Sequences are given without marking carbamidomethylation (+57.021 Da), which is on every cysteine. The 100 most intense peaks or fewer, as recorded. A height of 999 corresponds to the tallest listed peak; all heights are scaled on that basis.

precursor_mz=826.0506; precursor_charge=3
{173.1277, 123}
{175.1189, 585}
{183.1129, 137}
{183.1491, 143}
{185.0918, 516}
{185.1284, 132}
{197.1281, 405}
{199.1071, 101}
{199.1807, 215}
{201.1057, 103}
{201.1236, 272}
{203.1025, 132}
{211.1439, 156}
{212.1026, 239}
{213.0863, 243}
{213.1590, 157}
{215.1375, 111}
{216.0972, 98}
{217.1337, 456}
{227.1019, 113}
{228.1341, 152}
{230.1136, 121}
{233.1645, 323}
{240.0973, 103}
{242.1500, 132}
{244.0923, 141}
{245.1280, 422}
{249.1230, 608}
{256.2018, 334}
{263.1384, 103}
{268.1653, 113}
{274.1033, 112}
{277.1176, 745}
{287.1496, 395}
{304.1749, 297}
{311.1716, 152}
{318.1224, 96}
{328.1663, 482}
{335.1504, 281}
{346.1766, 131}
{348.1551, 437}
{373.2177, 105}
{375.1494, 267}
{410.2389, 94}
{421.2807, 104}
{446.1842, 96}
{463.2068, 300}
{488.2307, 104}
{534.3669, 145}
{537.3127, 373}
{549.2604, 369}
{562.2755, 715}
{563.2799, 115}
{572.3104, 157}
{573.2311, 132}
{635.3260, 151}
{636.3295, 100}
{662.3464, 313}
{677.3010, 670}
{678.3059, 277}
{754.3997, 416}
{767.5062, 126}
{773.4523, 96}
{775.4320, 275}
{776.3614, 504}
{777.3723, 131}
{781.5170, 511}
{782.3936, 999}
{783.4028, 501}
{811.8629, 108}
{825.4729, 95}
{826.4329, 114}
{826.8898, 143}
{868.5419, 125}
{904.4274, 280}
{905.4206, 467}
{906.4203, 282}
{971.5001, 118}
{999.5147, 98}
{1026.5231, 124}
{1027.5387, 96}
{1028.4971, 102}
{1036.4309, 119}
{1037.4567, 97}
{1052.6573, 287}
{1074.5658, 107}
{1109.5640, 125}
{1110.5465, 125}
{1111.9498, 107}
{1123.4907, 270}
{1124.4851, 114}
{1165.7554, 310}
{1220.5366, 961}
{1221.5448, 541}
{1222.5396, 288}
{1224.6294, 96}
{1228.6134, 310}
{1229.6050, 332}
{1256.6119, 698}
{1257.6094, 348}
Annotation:
175.1189  y1 +R
335.1504  y2 +C
463.2068  y3 +Q
562.2755  y4 +V
677.3010  y5 +D
776.3614  y6 +V
905.4206  y7 +E
1123.4907  y9 +SM
1220.5366  y10 +P
304.1749  b2 +FR
635.3260  b5 +PSF
782.3936  b6 +F
1026.5231  b8 +PF
1256.6119  b10 +TE
318.1224  y2-NH3
446.1842  y3-NH3
287.1496  b2-NH3
1109.5640  b9-H2O
1110.5465  b9-NH3
754.3997  a6
1228.6134  a10
328.1663  int(PFT-H2O)
346.1766  int(PFT)
563.2799  y4 isotope
636.3295  b5 isotope
678.3059  y5 isotope
783.4028  b6 isotope
906.4203  y7 isotope
1124.4851  y9 isotope
1221.5448  y10 isotope
1222.5396  y10 2nd isotope
1257.6094  b10 isotope
Best match: FRPSFFPFTEPSMEVDVQCR
Confidence: almost certain
Mods: only the fixed ones | Molecular formula: C112H162N28O32S2 | Calculated monoisotopic mass: 2475.1351 Da | Error: -2.1 ppm | Explained intensity: 46% | Source protein: Phenylalanine--tRNA ligase alpha subunit (pheS, A0ABX6EF11) | Location: 250-269 | Residues the ladder does not order: F1-R2, P3-F5, P7-F8, T9-E10, S12-M13

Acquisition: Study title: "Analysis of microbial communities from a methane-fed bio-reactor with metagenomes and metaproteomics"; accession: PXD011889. Experimental condition: organism: bioreactor microbial community (Methylocystis, Pseudoxanthomonas, Meiothermus); treatment: methane with selenate as electron acceptor. Proteins were subjected to digestion with trypsin. Tandem mass spectra were obtained on Q Exactive Plus by means of HCD fragmentation.